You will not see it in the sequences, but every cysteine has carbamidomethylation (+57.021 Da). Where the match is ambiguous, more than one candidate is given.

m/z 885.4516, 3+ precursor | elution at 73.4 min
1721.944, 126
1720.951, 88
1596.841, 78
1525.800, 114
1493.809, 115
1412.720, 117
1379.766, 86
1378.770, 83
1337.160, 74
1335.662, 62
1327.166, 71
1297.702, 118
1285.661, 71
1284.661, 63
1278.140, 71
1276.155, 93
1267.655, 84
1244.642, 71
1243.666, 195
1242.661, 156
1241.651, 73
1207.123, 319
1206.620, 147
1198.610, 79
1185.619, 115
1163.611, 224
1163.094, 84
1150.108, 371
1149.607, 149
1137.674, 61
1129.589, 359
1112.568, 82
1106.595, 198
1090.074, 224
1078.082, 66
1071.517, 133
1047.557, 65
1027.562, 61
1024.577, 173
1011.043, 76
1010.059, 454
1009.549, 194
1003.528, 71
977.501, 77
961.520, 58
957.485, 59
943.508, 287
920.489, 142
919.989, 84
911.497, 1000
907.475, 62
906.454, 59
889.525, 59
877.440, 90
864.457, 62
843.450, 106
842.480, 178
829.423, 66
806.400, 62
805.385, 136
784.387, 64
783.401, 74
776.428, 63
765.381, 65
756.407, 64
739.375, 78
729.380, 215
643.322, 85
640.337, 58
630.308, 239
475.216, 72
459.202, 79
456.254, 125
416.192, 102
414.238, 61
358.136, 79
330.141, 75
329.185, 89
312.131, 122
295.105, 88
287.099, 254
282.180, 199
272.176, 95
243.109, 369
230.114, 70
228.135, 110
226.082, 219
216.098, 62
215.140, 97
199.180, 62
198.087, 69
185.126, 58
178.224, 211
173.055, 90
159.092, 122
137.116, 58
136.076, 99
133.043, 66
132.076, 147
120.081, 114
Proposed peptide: NQSFCPTVNLDK[Label:13C(6)15N(2)]LWTLVSEQTR[Label:13C(6)15N(4)]
Match confidence: 98%
Mods: a heavy SILAC label on K12 and a heavy SILAC label on R22 | Molecular formula: C103[13C]12H182N26[15N]6O37S | Calculated monoisotopic mass: 2653.3289 Da | Error: +1.5 ppm | Backbone bonds with an ion: 13 of 21 | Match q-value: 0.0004 | Protein match: Large ribosomal subunit protein uL15 (RPL27A, P46776) | Protein positions: 66-87 | Neutral mass: 2653.333 Da
Peak annotations:
imm(F) 120.081
imm(C(cam)) 133.043
imm(W) 159.092
y1 185.126
b2-NH3 226.082
b2 243.109
b3-H2O 312.131
b3 330.141
y3 414.238
b4-H2O 459.202
y5 630.308
y6 729.380
y8 943.508
y17++ 1009.549
y17++ M+1 1010.059
y9-NH3 1112.568
y9 1129.589
y19++ 1163.094
y20++ 1206.620
y20++ M+1 1207.123
y10 1242.661
y10 M+1 1243.666
y11 1378.770
y11 M+1 1379.766
y12 1493.809
y14 1720.951
y14 M+1 1721.944

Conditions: This sample is of Homo sapiens origin. The sample: strain: PC-3; material: cells; extract: streptavidin pull-down of APEX-biotinylated proteins; silac mix: light empty-vector APEX control and heavy APEX-G3BP1. Digested with trypsin. For these measurements the instrument was Orbitrap Fusion Lumos and fragmentation was done by HCD.